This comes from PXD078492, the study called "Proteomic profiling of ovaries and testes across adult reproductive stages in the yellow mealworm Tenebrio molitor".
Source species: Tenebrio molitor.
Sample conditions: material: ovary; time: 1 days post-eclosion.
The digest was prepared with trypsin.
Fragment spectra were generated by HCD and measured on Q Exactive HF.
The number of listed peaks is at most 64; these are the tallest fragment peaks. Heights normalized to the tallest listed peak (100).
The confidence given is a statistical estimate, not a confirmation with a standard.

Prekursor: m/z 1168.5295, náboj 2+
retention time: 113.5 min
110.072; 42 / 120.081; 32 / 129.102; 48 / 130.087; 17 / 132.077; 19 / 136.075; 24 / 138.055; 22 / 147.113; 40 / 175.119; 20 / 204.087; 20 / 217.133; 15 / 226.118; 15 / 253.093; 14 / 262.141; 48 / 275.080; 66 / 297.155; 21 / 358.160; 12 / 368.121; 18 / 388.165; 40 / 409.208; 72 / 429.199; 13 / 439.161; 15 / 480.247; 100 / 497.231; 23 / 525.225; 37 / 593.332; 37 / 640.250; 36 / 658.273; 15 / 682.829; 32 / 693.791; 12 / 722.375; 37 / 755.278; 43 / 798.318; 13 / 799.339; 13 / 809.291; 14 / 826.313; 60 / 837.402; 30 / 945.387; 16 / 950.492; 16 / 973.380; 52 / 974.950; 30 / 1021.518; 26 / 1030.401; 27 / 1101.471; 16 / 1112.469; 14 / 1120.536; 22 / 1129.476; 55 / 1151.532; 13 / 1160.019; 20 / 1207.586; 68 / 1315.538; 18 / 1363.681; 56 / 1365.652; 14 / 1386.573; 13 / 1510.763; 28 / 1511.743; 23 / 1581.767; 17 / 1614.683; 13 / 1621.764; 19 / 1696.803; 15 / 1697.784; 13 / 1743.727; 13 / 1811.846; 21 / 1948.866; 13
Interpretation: NC[+57.0215]LHDDAFGVGEALDEIAFDK 0.99
PTMs: carbamidomethylation on C2
Elemental formula: C101H150N26O36S
From protein: Alpha-mannosidase (GEV33_008853, A0A8J6L9T2)
Position in protein: 796-816
Precursor neutral mass: 2335.044 Da
Matched peaks:
m/z 110.07: immonium H
m/z 120.08: immonium F
m/z 129.10: y1-18
m/z 130.09: y1-17
m/z 147.11: y1
m/z 253.09: int(HD)
m/z 262.14: y2
m/z 275.08: b2
m/z 358.16: int(LDE)
m/z 368.12: int(HDD)
m/z 388.17: b3
m/z 409.21: y3
m/z 429.20: int(EALD)
m/z 439.16: int(HDDA)
m/z 480.25: y4
m/z 497.23: a4
m/z 525.23: b4
m/z 593.33: y5
m/z 640.25: b5
m/z 658.27: b12(2+)
m/z 693.79: b13(2+)
m/z 722.38: y6
m/z 755.28: b6
m/z 798.32: a7
m/z 799.34: b15-17(2+)
m/z 809.29: b7-17
m/z 826.31: b7
m/z 837.40: y7
m/z 945.39: a8
m/z 950.49: y8
m/z 973.38: b8
m/z 974.95: y18(2+)
m/z 1021.52: y9
m/z 1030.40: b9
m/z 1101.47: a10
m/z 1129.48: b10
m/z 1160.02: p-17(2+)
m/z 1207.59: y11
m/z 1315.54: b12
m/z 1363.68: y13
m/z 1386.57: b13
m/z 1510.76: y14
m/z 1581.77: y15
m/z 1614.68: b15
m/z 1696.80: y16
m/z 1743.73: b16
m/z 1811.85: y17